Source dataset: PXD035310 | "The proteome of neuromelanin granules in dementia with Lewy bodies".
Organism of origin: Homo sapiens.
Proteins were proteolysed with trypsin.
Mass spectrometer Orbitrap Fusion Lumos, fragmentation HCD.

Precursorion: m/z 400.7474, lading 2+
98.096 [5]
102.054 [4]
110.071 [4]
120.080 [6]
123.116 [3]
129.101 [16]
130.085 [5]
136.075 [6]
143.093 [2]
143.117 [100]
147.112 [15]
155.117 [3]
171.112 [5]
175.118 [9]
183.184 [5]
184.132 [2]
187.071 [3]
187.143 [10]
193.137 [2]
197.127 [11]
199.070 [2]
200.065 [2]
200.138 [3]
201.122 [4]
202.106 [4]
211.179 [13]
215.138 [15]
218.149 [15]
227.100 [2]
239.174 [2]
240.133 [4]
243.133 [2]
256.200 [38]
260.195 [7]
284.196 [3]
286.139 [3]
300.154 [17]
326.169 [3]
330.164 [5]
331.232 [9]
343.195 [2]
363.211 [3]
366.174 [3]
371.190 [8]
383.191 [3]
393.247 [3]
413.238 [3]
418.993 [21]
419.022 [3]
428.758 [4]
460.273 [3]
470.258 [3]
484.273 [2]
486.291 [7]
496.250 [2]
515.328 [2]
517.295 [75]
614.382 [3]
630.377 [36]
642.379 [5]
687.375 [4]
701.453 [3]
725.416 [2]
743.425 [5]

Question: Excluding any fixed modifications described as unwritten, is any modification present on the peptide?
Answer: Reportable modification: yes; carbamidomethylation on the N-terminus.

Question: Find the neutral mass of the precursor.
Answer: (m/z − 1.00728) × 2 = 799.480 Da.

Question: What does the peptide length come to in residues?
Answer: Length: 7 residues.

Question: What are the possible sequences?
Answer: (cam)-LIGELAK [0.90]

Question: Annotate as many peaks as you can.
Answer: 102.054 imm. E, 129.101 y1-H2O+, 130.085 y1-NH3+, 143.117 a1+, 147.112 y1+, 171.112 b1+, 187.071 internal-GE, 200.138 y2-H2O+, 201.122 y2-NH3+, 215.138 internal-EL-CO, 218.149 y2+, 243.133 internal-EL, 256.200 a2+, 284.196 b2+, 300.154 internal-IGE, 331.232 y3+, 371.190 internal-GELA, 413.238 internal-IGEL, 460.273 y4+, 470.258 b4+, 517.295 y5+, 630.377 y6+

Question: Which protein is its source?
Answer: Protein S100-A13 (S100A13, Q99584), residues 79 to 85.

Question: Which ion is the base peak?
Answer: m/z 143.117 = a1+; the first residue (L), charge 1+, minus CO.

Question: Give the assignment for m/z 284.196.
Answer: m/z 284.196 is b2+: the first 2 residues (LI), charge 1+.